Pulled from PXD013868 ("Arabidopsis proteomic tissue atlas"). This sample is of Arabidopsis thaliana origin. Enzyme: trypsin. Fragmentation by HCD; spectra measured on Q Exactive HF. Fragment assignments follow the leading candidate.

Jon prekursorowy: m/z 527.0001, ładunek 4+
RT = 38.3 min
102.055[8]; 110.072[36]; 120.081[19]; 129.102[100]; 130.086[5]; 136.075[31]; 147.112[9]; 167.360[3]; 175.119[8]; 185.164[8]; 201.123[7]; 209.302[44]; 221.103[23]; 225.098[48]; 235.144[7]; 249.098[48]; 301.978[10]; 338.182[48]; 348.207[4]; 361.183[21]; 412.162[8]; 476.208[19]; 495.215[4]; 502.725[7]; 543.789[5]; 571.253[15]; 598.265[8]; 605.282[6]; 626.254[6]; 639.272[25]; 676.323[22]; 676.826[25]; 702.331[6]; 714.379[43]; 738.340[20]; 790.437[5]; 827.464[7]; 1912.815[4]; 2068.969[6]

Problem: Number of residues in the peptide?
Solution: The peptide is 17 residues long.

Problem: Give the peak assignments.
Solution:
175.119	y1 +R
361.183	y3 +GE
476.208	y4 +D
639.272	y5 +Y
738.340	y6 +V
502.725	y8(2+) +HE
571.253	y9(2+) +H
676.323	y11(2+) +PI
249.098	b2 +[Gln->pyro-Glu]-QH
412.162	b3 +Y
626.254	b5 +DV
221.103	a2
598.265	a5
702.331	prec(3+)
102.055	imm(E)
110.072	imm(H)
136.075	imm(Y)
676.826	y11(2+) M+1

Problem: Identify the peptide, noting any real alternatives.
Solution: [Gln->pyro-Glu]-QHYDVKPIHHEVYDGER
How sure: 99%
Also possible: -

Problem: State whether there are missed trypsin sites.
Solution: There are none.

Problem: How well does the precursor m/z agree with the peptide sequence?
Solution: The calculated m/z is 527.0013, so the error is -2.4 ppm.